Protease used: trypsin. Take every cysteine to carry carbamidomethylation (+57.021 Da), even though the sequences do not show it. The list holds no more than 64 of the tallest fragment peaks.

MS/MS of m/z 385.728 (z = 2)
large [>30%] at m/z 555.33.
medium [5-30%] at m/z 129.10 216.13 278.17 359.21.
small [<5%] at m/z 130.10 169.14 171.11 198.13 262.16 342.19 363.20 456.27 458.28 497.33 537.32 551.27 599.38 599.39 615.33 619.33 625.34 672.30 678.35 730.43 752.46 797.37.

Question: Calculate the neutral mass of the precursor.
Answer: 769.441 Da, calculated as (m/z − 1.00728) × 2.

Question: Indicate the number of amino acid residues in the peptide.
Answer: It has 7 residues.

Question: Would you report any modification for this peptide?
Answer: No, there is none to report.

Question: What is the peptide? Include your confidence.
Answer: SKPVPSR
How sure: 0.98

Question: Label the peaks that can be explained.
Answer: 555.33: y5; 359.21: y3; 216.13: b2; 278.17: y5 2+; 342.19: y3-NH3; 198.13: b2-H2O; 262.16: y2; 537.32: y5-H2O; 458.28: y4

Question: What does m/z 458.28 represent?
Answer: That's y4 at m/z 458.28, in other words the last 4 residues (VPSR), charge 1+.

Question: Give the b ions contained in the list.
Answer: b2.